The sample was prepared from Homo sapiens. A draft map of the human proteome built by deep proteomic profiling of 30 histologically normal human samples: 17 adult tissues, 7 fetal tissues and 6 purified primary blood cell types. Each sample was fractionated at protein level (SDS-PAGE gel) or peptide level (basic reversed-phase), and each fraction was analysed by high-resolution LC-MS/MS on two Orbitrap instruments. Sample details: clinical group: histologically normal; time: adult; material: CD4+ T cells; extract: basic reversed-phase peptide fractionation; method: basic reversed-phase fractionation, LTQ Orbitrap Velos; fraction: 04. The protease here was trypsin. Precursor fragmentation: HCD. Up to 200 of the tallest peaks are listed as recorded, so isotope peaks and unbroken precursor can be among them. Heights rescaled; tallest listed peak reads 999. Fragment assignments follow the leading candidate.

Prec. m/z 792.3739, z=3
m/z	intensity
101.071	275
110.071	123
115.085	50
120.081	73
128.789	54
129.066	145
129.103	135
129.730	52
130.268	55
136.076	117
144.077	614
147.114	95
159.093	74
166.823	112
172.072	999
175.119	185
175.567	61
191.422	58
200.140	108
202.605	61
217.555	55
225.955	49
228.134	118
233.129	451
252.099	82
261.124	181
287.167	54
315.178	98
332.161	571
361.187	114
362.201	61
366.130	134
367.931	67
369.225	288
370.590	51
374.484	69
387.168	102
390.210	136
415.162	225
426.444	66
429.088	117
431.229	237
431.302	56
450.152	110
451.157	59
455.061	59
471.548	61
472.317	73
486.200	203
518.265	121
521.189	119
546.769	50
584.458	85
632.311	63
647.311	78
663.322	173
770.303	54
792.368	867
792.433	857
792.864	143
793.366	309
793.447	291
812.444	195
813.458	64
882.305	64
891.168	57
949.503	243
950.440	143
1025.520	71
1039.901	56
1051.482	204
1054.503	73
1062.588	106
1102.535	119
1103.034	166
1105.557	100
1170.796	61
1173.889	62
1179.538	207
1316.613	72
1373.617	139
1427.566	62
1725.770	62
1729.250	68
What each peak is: 175.119 = y(1) +R, 390.210 = y(4) +GTG, 663.322 = y(6) +SW, 332.161 = y(6)(2+), 950.440 = y(9) +SAE, 1051.482 = y(10) +T, 1179.538 = y(11) +Q, 1316.613 = y(12) +H, 1373.617 = y(13) +G, 1102.535 = y(21)(2+), 172.072 = b(1) +[Carbamyl]-Q, 315.178 = y(3)-H2O, 252.099 = b(2)-NH3, 415.162 = b(3)-NH3, 486.200 = b(4)-NH3, 144.077 = a(1), 792.368 = precursor(3+), 129.066 = int(AG), 233.129 = int(PY-CO), 261.124 = int(PY), 431.229 = int(PYAV), 518.265 = int(PYAVS), 101.071 = immonium Q, 110.071 = immonium H, 136.076 = immonium Y, 159.093 = immonium W, 1103.034 = y(21)(2+) M+1
Top hit: [Carbamyl]-QPYAVSELAGHQTSAESWGTGR
Confidence in the match: 90%
Other candidates: none
Modified residues: carbamylation on the N-terminus
Molecular formula: C101H151N31O36
Calculated mass: 2374.0938 Da
Precursor error: +2.6 ppm
Protein match: Large ribosomal subunit protein uL4 (RPL4, P36578)
Protein positions: 50-71
Neutral mass: 2374.100 Da